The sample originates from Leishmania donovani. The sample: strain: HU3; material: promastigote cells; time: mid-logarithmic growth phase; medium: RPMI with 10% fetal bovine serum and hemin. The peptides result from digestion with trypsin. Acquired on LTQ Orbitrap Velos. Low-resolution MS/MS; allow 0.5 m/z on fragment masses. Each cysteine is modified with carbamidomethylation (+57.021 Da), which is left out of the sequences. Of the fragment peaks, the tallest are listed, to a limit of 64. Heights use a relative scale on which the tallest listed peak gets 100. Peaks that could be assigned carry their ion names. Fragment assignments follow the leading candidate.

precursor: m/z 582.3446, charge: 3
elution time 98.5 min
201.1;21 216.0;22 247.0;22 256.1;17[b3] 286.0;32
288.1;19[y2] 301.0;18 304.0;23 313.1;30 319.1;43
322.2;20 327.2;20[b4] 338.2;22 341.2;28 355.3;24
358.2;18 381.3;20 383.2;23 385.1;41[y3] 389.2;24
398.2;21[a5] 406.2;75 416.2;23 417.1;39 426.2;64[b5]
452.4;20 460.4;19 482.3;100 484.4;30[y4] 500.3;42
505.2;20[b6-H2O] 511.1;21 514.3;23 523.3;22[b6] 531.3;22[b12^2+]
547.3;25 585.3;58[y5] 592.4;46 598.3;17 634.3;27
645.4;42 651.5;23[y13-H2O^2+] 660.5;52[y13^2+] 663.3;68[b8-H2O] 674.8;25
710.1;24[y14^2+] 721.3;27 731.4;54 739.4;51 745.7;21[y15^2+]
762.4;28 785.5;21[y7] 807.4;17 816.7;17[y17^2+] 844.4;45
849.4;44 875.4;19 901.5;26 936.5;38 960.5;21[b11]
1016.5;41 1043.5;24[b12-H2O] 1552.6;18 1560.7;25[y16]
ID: IAAAVPASHAATVTVPLR
Certainty: confident, 99%
Modified residues: none | Molecular formula: C78H133N23O22 | Calculated monoisotopic mass: 1743.9996 Da | Error: +7.1 ppm | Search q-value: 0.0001